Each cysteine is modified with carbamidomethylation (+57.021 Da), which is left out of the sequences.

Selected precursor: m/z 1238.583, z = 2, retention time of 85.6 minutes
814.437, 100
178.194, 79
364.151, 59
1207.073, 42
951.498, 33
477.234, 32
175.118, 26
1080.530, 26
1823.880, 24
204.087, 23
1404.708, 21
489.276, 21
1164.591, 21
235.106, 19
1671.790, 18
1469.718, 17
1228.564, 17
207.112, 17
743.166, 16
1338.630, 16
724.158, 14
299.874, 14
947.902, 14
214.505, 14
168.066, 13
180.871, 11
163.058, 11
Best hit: SFELLSESDGALM[Oxidation]EHPEVSQVR, 90%
Calculated monoisotopic mass: 2475.1588 Da
Matched intensity: 46%
Backbone bonds with an ion: 8 of 21
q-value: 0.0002
From protein: Bestrophin-1 (BEST1, O76090)
Location: 512-533
Species: Homo sapiens
Residues whose order the peaks leave open: S1-F2, L5-M13, P16-V18, S19-V21
Assignments: y7 814.437, b3 364.151, y8 951.498, b4 477.234, y1 175.118, y9 1080.530, y4 489.276, b2 235.106, a2 207.112

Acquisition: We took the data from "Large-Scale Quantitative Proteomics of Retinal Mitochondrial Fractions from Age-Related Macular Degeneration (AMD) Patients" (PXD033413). Organism(s): Homo sapiens. Proteins were cut into peptides with trypsin. Data acquired on Orbitrap Fusion Lumos.